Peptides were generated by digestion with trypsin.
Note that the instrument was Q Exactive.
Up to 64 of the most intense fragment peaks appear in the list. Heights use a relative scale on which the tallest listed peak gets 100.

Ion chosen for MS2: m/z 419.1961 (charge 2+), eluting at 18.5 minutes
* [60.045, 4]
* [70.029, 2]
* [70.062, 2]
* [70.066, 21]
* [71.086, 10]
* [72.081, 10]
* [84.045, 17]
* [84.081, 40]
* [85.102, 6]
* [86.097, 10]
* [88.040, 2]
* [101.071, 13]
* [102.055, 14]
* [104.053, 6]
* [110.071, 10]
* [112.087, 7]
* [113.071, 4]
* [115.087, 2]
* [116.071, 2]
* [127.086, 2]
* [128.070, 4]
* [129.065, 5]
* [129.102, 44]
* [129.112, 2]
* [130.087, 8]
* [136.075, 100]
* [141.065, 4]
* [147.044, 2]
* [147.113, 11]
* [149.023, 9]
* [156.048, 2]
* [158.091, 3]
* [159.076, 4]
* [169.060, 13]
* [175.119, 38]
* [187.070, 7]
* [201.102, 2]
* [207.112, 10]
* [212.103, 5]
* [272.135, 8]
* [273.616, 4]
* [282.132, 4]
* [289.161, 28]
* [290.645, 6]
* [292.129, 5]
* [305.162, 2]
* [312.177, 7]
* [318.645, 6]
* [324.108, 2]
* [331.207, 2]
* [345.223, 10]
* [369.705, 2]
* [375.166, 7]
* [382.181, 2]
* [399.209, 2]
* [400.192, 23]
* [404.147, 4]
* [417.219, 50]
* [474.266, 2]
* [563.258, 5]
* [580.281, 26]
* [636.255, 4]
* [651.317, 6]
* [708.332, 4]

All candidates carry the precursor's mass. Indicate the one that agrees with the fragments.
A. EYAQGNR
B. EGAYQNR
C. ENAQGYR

Answer: B (EGAYQNR). Matched b and y ion counts: 3 for A, 8 for B and 2 for C.

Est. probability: 0.99
Fragment ions:
y1	175.119
y2	289.161
y3	417.219
y4	580.281
y4(2+)	290.645
y5	651.317
y6	708.332
b2	187.070
y1-NH3	158.091
y2-NH3	272.135
y3-H2O	399.209
y3-NH3	400.192
y4-NH3	563.258
y4-NH3(2+)	282.132
b2-H2O	169.060
a1	102.055
a2	159.076
GA internal	129.065
YQ internal	292.129
Imm-E-H2O	84.045
Imm-Q	101.071
Imm-R-NH3	112.087
Imm-R	129.112
Imm-Y	136.075